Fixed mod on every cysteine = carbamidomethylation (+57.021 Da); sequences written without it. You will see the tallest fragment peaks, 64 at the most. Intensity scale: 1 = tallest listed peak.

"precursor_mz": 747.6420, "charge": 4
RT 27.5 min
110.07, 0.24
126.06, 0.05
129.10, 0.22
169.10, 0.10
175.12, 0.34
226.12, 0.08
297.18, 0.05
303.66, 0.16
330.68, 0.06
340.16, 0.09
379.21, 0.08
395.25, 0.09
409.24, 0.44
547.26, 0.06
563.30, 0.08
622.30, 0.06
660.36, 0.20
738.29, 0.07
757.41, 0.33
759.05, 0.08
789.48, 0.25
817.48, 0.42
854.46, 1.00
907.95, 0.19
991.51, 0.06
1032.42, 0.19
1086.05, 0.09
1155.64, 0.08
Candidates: {"GRKPHQIPASTPQNPATSQHPPPPPGHR": "90%"}
Modified residues: none
Theoretical neutral mass: 2986.5387 Da
Precursor error: +0.1 ppm
Share of listed intensity explained: 81%
Taxon: Homo sapiens
Measured neutral mass: 2986.539 Da
Ion assignments:
110.07, 0.24 immonium H
126.06, 0.05 ?
129.10, 0.22 ?
169.10, 0.10 PA internal
175.12, 0.34 y1
226.12, 0.08 PQ internal
297.18, 0.05 ?
303.66, 0.16 ?
330.68, 0.06 y6(2+)
340.16, 0.09 PQN internal
379.21, 0.08 y7(2+)
395.25, 0.09 ?
409.24, 0.44 b7(2+)
547.26, 0.06 ?
563.30, 0.08 y5
622.30, 0.06 PATSQH internal
660.36, 0.20 y6
738.29, 0.07 ?
757.41, 0.33 y7
759.05, 0.08 ?
789.48, 0.25 a7
817.48, 0.42 b7
854.46, 1.00 y8
907.95, 0.19 y17(2+)
991.51, 0.06 y9
1032.42, 0.19 ?
1086.05, 0.09 y21(2+)
1155.64, 0.08 b11-H2O

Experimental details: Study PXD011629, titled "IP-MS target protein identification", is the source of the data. The sample: material: SDS-PAGE gel band of immunoprecipitate; treatment: immunoprecipitation with monoclonal antibody; extract: antibody pull-down, in-gel digest. Peptides were produced with trypsin as the protease. Fragmented by HCD.